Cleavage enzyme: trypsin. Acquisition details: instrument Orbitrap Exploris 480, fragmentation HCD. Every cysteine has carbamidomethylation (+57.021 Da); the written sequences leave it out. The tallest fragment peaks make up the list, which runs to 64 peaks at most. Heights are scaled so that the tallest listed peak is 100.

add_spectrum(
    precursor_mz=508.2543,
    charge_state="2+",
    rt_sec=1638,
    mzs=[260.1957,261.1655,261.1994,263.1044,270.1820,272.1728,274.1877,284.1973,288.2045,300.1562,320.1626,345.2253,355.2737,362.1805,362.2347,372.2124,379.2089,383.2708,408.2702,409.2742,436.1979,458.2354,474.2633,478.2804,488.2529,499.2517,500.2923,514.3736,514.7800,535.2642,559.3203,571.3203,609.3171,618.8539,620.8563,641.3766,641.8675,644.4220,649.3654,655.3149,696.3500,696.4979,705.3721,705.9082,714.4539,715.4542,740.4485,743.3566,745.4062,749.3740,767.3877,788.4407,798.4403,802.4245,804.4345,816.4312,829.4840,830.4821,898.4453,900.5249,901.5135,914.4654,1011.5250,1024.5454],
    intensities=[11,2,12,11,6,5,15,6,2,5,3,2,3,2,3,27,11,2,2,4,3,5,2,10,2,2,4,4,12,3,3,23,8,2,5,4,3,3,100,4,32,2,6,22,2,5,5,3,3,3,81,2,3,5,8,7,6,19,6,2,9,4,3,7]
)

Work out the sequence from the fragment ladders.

The 2+ precursor at m/z 508.2543 corresponds to a neutral mass of 1014.494 Da.

y series | from C-terminus | start H2O + H+ (19.018):
y 379.2089: +360.1911 = a stretch of undetermined residues
y 478.2804: +99.0715 = V
y 609.3171: +131.0367 = M
y 696.3500: +87.0329 = S
y 767.3877: +71.0377 = A
y 914.4654: +147.0777 = F
Step from the last y ion to MH+: 101.04 = T

Sequence with mass gaps: TFASMV<360.1911>.

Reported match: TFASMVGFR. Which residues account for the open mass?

GFR weighs 360.191, for the gap of 360.1911.
Peptide mass: 1014.496 Da (calculated).

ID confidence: 99%
Peaks accounted for:
  379.2089 y(3)
  478.2804 y(4)
  609.3171 y(5)
  696.3500 y(6)
  767.3877 y(7)
  914.4654 y(8)
  320.1626 b(3)
  362.1805 y(3)-NH3
  749.3740 y(7)-H2O
  499.2517 p-H2O(2+)